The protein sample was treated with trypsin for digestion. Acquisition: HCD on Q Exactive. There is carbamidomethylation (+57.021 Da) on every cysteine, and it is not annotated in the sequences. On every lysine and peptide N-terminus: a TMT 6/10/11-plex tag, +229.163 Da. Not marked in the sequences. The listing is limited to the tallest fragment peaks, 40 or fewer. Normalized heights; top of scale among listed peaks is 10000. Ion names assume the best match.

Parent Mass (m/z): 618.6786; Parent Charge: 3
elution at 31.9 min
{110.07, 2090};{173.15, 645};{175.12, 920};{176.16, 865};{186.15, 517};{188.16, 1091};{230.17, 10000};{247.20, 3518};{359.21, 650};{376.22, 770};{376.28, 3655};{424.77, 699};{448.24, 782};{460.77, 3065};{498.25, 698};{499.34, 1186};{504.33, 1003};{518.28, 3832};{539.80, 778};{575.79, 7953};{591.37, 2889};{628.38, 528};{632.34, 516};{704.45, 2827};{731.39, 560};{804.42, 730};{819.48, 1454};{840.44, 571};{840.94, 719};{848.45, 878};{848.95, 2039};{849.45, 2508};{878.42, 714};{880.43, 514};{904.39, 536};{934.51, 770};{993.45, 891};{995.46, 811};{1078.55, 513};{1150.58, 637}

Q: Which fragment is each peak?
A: {"376.28": "y_1 +K", "504.33": "y_2 +Q", "591.37": "y_3 +S", "704.45": "y_4 +I", "819.48": "y_5 +D", "934.51": "y_6 +D", "448.24": "b_1 +W[+31.9898]", "460.77": "b_3^2 +KD", "518.28": "b_4^2 +D", "1150.58": "b_5 +D", "575.79": "b_5^2", "632.34": "b_6^2 +I", "230.17": "cleaved tag"}

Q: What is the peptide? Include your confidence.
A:
* W[+31.9898]KDDDISQK	90%

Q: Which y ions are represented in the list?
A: y1, y2, y3, y4, y5 and y6.

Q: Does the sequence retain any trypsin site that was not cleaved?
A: 1, located after K2.

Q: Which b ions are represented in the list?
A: b1, b3, b4, b5 and b6.

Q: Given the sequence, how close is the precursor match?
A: The m/z should be 618.6786 in theory, so the error is 0.0 ppm.